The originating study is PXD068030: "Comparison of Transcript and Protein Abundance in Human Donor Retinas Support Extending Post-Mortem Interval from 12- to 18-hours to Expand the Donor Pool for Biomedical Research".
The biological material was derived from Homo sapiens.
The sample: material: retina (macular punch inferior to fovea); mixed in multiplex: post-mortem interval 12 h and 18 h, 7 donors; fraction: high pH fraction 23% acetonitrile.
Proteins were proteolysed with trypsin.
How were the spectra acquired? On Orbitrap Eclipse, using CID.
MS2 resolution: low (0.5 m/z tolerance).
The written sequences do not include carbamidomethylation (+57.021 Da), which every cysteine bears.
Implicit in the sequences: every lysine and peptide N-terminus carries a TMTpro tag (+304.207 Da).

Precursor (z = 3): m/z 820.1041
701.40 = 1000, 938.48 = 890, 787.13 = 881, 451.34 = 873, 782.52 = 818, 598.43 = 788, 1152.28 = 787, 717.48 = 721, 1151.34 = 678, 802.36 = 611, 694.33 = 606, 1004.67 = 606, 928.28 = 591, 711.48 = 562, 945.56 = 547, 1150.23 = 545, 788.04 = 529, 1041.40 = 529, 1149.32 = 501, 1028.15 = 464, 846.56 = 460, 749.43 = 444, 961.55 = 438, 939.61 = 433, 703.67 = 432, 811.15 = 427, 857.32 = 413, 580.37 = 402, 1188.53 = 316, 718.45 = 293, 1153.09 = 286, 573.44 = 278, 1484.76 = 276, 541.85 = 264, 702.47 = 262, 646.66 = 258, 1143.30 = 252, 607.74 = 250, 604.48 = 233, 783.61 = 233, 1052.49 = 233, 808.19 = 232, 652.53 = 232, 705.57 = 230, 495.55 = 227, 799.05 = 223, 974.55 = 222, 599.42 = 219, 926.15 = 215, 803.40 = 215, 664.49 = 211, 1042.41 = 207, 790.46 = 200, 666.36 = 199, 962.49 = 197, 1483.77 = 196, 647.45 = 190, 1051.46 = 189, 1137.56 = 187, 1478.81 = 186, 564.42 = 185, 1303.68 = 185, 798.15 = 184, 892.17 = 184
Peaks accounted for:
m/z 451.34: y1
m/z 573.44: b8-H2O 2+
m/z 580.37: y2
m/z 604.48: b3
m/z 652.53: b10-H2O 2+
m/z 717.48: y3 or b4
m/z 749.43: y10 2+
m/z 798.15: b12-H2O 2+ or y11-H2O 2+
m/z 846.56: b5 or y4
m/z 928.28: y13 2+
m/z 961.55: b6
m/z 962.49: b6 isotope
m/z 974.55: y5
m/z 1004.67: b15 2+
m/z 1028.15: y15 2+
m/z 1137.56: y6
m/z 1484.76: b11
Matches: {"VSLLEDTTSAYQEHEK": "high, 99%"}
Formula: C95[13C]14H174N22[15N]4O37 | Bond coverage: 7 of 15 | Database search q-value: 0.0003 | From protein: Nesprin-1 (SYNE1, Q8NF91) | Residues: 4770-4785 | Order not fixed by the main ion series: S2-L3, L4-D6, T7-A10, Q12-H14